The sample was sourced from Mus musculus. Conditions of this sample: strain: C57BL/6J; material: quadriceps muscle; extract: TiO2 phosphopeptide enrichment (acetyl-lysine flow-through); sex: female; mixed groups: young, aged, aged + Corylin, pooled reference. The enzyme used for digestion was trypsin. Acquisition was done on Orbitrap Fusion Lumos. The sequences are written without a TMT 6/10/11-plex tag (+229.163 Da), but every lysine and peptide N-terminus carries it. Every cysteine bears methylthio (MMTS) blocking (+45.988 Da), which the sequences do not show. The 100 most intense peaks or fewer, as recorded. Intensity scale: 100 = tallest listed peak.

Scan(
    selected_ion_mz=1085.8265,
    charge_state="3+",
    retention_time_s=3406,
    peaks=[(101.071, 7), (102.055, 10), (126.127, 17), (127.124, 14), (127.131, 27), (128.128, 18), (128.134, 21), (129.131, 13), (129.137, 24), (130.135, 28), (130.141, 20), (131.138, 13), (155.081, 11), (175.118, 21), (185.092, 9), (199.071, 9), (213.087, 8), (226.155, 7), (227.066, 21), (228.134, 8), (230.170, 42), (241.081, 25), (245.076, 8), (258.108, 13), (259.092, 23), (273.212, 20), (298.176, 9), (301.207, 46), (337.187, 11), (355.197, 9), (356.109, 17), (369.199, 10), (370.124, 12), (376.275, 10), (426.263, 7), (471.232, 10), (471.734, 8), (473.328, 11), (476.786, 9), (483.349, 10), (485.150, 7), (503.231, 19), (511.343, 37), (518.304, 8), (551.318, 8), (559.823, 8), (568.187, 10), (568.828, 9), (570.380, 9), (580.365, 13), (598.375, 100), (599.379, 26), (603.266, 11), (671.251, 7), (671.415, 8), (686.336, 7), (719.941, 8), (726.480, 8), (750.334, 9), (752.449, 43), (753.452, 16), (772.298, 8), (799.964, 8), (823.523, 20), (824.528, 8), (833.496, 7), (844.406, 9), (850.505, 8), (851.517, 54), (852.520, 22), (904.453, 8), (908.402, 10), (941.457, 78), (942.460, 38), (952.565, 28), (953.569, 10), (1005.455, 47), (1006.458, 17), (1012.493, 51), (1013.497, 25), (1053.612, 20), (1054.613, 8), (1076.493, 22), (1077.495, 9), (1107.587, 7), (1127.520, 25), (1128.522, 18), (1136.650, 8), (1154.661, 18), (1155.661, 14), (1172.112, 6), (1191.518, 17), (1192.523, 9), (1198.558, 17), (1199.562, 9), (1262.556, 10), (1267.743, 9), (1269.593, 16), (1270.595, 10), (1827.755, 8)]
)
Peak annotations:
| m/z | ion |
|---|---|
| 598.375 | b(4) |
| 941.457 | y(9)-CH4SO |
| 851.517 | b(7) |
| 1012.493 | y(10)-CH4SO |
| 1005.455 | y(9) |
| 301.207 | b(1) |
| 752.449 | b(6) |
| 230.170 | whole tag |
| 942.460 | y(9)-CH4SO 13C |
| 511.343 | b(3) |
| 952.565 | b(8) |
| 130.135 | reporter |
| 127.131 | reporter |
| 599.379 | b(4) 13C |
| 1013.497 | y(10)-CH4SO 13C |
| 1127.520 | y(11)-CH4SO |
| 129.137 | reporter |
| 1076.493 | y(10) |
| 852.520 | b(7) 13C |
| 175.118 | y(1) |
| 128.134 | reporter |
| 227.066 | DE-H2O internal |
| 130.141 | reporter |
| 823.523 | a(7) |
| 273.212 | a(1) |
| 1053.612 | b(9) |
| 503.231 | y(9) 2+ |
| 1154.661 | b(10) |
| 1128.522 | y(11)-CH4SO 13C |
| 128.128 | reporter |
| 126.127 | reporter |
| 1191.518 | y(11) |
| 1006.458 | y(9) 13C |
| 1198.558 | y(12)-CH4SO |
| 753.452 | b(6) 13C |
| 1269.593 | y(13)-CH4SO |
| 1155.661 | b(10) 13C |
| 127.124 | reporter |
| 129.131 | reporter |
| 131.138 | reporter |
| 580.365 | b(4)-H2O |
| 258.108 | DAA internal |
| 155.081 | PG internal |
| 603.266 | y(5) |
| 953.569 | b(8) 13C |
| 102.055 | imm. E |
| 483.349 | a(3) |
| 1270.595 | y(13)-CH4SO 13C |
| 369.199 | y(3) |
| 1262.556 | y(12) |
| 908.402 | y(8) |
| 471.232 | y(9)-CH4SO 2+ |
| 185.092 | SP internal |
| 1199.562 | y(12)-CH4SO 13C |
| 1267.743 | b(11) |
| 844.406 | y(8)-CH4SO |
| 570.380 | a(4) |
| 298.176 | PLS internal |
| 355.197 | LSPG internal |
| 1192.523 | y(11) 13C |
| 750.334 | y(6) |
| 1077.495 | y(10) 13C |
| 551.318 | PLSPGV internal |
| 471.734 | y(9)-CH4SO 2+ 13C |
| 1136.650 | b(10)-H2O |
| 824.528 | a(7) 13C |
| 245.076 | DE internal |
| 1054.613 | b(9) 13C |
| 686.336 | y(6)-CH4SO |
Best hit: APLSPGVTTTLT(+79.97)DDEDAADAPGTFSM(+15.99)GHR (highly likely)
Calculated monoisotopic mass: 3254.4642 Da
Intensity explained: 83%
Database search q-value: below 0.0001
From protein: Coiled-coil domain-containing protein 9B (Ccdc9b, A3KGF9)
Location: 135-163
Precursor neutral mass: 3254.458 Da
Residues the ladder does not order: P2-L3, P5-G6, T12-A17, G22-T23, S25-M26, G27-H28